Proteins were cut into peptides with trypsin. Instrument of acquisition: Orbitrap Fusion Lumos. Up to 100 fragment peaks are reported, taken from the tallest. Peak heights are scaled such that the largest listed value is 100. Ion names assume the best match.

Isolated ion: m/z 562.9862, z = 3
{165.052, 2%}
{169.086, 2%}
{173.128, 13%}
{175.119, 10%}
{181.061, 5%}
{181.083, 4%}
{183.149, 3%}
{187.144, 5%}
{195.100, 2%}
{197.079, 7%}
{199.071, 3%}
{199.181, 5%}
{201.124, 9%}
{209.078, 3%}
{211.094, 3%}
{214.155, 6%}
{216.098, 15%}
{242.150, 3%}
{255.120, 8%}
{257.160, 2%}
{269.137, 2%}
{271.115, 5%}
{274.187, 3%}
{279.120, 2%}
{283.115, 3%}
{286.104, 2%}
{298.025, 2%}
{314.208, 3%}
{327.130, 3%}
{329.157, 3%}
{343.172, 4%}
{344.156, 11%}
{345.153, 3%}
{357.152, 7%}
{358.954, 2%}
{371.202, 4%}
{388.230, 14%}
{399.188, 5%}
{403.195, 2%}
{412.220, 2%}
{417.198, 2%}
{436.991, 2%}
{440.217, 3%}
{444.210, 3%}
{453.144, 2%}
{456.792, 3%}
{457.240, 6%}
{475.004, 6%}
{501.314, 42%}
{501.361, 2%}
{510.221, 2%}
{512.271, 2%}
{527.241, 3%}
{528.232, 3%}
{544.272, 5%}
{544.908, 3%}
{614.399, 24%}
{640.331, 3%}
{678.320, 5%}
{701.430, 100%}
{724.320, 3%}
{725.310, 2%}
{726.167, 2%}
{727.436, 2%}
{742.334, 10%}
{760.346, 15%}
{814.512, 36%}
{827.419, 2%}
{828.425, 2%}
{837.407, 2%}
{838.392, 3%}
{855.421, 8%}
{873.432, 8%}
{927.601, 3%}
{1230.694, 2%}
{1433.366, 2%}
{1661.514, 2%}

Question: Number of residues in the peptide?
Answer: 15 residues in total.

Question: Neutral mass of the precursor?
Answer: The m/z less the proton mass (1.00728), all multiplied by 3, is 1685.937 Da.

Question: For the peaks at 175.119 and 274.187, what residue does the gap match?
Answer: Observed difference: 99.068. Matching residue: valine (V). Residue mass: 99.068.

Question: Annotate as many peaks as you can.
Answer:
175.12	y1+ +R
274.19	y2+ +V
388.23	y3+ +N
501.31	y4+ +L
614.40	y5+ +L
701.43	y6+ +S
814.51	y7+ +I
927.60	y8+ +L
1230.69	y11+ +SDT
216.10	b2+ +SQ
344.16	b3+ +Q
457.24	b4+ +L
544.27	b5+ +S
760.35	b7+ +DT
873.43	b8+ +L
257.16	y2-NH3+
371.20	y3-NH3+
199.07	b2-NH3+
327.13	b3-NH3+
440.22	b4-NH3+
527.24	b5-NH3+
742.33	b7-H2O+
855.42	b8-H2O+
173.13	internal-LS-CO
201.12	internal-LS
214.16	internal-QL-CO
242.15	internal-QL
314.21	internal-LIS
417.20	internal-LSDT
444.21	internal-QLSD

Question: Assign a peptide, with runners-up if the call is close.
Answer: SQQLSDTLISLLNVR
Match probability: 0.99
Competing matches: n/a